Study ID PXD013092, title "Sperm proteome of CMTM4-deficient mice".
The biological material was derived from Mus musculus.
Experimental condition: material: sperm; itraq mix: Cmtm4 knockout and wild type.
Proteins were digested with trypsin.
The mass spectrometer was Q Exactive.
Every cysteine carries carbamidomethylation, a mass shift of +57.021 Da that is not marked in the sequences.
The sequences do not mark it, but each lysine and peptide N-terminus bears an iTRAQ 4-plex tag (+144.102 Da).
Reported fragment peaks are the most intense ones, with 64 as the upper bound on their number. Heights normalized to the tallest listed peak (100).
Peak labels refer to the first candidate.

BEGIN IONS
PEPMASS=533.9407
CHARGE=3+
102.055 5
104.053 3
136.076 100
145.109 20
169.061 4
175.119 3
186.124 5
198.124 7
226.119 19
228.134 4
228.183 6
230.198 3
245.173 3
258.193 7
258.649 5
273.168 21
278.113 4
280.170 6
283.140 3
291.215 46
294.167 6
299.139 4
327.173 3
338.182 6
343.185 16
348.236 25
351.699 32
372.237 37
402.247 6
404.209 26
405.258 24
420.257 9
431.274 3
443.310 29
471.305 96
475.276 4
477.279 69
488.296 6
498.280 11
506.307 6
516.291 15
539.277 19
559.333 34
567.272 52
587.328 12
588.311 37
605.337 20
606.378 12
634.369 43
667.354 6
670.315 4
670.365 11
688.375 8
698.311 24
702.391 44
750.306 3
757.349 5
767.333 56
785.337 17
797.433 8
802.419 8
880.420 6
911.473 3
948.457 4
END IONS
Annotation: y(1)+ 291.215; y(2)+ 420.257; y(3)+ 477.279; y(4)+ 605.337; y(5)+ 702.391; y(5)++ 351.699; b(1)+ 273.168; b(2)+ 404.209; b(3)+ 567.272; b(4)+ 698.311; b(5)+ 785.337; y(2)-H2O+ 402.247; y(4)-H2O+ 587.328; y(4)-NH3+ 588.311; y(4)-H2O++ 294.167; y(5)-NH3++ 343.185; b(5)-H2O+ 767.333; b(6)-H2O+ 880.420; a(1)+ 245.173; a(3)+ 539.277; a(4)+ 670.315; a(5)+ 757.349; internal PQ-CO 198.124; internal PQ 226.119; internal PQG 283.140; Imm-E 102.055; Imm-M 104.053; Imm-Y 136.076; intact tag 145.109
Proposed sequence: QMYMSLPQGEK - confident
Monoisotopic mass: 1598.8040 Da | Explained intensity: 60% | Backbone bonds with an ion: 10 of 10 | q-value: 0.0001 | Order taken from the database: none